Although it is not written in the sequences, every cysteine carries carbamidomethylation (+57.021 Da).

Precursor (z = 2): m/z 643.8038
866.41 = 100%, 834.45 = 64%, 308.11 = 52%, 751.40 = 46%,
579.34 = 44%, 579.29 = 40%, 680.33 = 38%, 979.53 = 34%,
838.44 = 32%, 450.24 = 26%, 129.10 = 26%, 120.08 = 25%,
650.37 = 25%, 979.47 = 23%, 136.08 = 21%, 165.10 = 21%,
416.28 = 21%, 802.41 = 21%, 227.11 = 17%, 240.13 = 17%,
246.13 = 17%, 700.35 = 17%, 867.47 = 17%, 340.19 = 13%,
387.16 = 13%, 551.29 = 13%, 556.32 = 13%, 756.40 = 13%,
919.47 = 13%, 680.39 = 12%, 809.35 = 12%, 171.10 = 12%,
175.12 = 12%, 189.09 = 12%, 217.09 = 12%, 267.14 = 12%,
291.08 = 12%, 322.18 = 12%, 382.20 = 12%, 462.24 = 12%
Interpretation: FCIWTEGAFR, 99%
Intensity explained: 34%; Bond coverage: 7 of 9; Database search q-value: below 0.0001; Neutral mass: 1285.593 Da; Stretches of unproven order: F1-C2, G7-A8
Peak identities:
imm F 120.08
y1 175.12
b2 308.11
y2 322.18
y4 450.24
y5 579.29
y6 680.33
y7 866.41
y8 979.47

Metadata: The sample comes from Cyprinus carpio. Recorded for this sample: material: skin mucus; treatment: Ichthyophthirius multifiliis exposure by cohabitation; time: 9 days post-exposure; group: exposed 9 days. Peptides were produced with trypsin as the protease. Measurements were performed with TripleTOF 5600 as the instrument.